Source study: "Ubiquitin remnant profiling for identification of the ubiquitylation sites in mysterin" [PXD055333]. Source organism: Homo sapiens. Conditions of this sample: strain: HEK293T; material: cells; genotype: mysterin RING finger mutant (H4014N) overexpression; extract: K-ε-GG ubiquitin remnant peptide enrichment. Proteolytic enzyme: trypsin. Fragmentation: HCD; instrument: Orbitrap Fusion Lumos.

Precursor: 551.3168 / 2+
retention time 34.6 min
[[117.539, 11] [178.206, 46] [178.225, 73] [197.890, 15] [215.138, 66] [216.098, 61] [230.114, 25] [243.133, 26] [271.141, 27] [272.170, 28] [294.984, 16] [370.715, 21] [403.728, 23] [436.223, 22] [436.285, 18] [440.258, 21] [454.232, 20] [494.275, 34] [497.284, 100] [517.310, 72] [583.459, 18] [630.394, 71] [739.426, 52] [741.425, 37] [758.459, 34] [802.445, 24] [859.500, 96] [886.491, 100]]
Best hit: ELTQIKQK(gg), probability 55%; ELTQIK(gg)QK, probability 40%
Annotation for the leading candidate:
a2 215.138
b2 243.133
b4-H2O 454.232
y3 517.310
y4 630.394
y5-NH3 741.425
y5 758.459
y6 859.500